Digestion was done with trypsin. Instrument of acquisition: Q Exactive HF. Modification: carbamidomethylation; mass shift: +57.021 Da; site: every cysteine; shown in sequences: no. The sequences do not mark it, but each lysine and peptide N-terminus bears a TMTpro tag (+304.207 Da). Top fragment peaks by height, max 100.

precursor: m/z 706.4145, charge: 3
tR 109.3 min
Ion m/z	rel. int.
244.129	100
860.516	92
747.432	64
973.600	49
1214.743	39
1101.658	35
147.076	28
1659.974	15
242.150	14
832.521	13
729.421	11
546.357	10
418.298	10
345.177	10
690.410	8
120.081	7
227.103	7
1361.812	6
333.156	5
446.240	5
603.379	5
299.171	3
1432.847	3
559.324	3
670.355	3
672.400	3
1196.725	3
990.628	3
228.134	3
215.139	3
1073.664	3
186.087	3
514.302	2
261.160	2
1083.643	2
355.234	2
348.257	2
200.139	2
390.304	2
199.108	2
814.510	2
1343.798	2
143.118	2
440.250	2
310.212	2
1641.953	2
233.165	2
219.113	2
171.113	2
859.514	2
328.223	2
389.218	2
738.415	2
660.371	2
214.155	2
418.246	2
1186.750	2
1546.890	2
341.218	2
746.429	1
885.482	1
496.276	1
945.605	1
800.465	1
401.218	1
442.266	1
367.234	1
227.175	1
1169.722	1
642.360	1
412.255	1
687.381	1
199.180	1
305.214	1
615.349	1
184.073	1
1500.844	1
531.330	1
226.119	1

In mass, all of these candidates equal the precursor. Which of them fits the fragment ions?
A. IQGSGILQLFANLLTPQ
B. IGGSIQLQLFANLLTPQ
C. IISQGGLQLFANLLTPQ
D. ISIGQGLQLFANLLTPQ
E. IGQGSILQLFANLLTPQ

A fits best. Matched b and y ions stand at 16 for A, 12 for B, 12 for C, 12 for D and 14 for E.

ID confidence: 0.99
Peak annotations:
- 120.081: imm(F)
- 143.118: int. GI-CO
- 147.076: y1+
- 171.113: int. GI
- 186.087: int. QG
- 199.108: int. TP
- 199.180: int. IL-CO
- 200.139: int. NL-CO
- 214.155: int. LQ-CO
- 215.139: int. LT
- 219.113: int. FA
- 226.119: y2-H2O+
- 227.103: y2-NH3+
- 227.175: int. IL
- 228.134: int. NL
- 233.165: int. LF-CO
- 242.150: int. LQ
- 244.129: y2+
- 261.160: int. LF
- 299.171: int. ANL
- 305.214: tag ion
- 310.212: int. LLT-H2O
- 328.223: int. LLT
- 333.156: int. FAN
- 341.218: int. NLL
- 345.177: y3+
- 355.234: int. ILQ
- 389.218: int. QLF
- 390.304: a1+
- 412.255: int. GILQ
- 418.298: b1+
- 440.250: y4-H2O+
- 442.266: int. NLLT
- 446.240: int. LFAN
- 546.357: b2+
- 603.379: b3+
- 672.400: b4-H2O+
- 690.410: b4+
- 729.421: b5-H2O+
- 738.415: y7-H2O+
- 747.432: b5+
- 832.521: a6+
- 860.516: b6+
- 885.482: y8-H2O+
- 945.605: a7+
- 973.600: b7+
- 1073.664: a8+
- 1083.643: b8-H2O+
- 1101.658: b8+
- 1186.750: a9+
- 1196.725: b9-H2O+
- 1214.743: b9+
- 1343.798: b10-H2O+
- 1361.812: b10+
- 1432.847: b11+
- 1546.890: b12+
- 1641.953: b13-H2O+
- 1659.974: b13+